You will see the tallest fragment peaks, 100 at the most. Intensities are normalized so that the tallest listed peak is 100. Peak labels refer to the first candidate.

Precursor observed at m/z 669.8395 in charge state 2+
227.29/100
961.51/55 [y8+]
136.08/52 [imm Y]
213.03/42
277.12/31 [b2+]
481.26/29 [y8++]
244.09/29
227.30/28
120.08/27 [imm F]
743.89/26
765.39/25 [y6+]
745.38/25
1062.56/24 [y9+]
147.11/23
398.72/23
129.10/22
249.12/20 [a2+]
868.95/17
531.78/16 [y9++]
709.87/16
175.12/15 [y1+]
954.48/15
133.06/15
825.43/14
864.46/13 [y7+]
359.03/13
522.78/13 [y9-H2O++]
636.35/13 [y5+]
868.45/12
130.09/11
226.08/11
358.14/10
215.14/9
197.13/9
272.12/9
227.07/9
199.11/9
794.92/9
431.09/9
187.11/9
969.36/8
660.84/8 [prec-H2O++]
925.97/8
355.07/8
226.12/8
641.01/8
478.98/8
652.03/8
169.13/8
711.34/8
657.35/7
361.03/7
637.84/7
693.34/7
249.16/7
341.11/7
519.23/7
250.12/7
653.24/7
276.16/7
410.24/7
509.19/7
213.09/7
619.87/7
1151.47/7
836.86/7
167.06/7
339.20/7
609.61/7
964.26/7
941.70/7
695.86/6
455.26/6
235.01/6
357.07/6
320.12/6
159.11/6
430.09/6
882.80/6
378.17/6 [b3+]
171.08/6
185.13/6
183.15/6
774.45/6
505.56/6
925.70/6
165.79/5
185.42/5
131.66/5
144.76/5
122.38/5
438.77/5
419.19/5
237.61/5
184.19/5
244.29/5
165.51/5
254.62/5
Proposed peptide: FETPVEAQYVR 0.99
Calculated mass: 1337.6616 Da | Precursor error: +2.2 ppm | Share of listed intensity explained: 28% | Bond coverage: 6 of 10 | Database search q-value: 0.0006 | Protein match: Lactadherin (MFGE8, Q08431) | Residues: 196-206 | Observed mass: 1337.664 Da | Peptide ends: one end was not made by the enzyme

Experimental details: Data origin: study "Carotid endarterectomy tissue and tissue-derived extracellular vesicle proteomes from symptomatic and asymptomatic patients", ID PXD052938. Source organism: Homo sapiens. Proteins were digested with trypsin. Measured on Orbitrap Exploris 480 (HCD).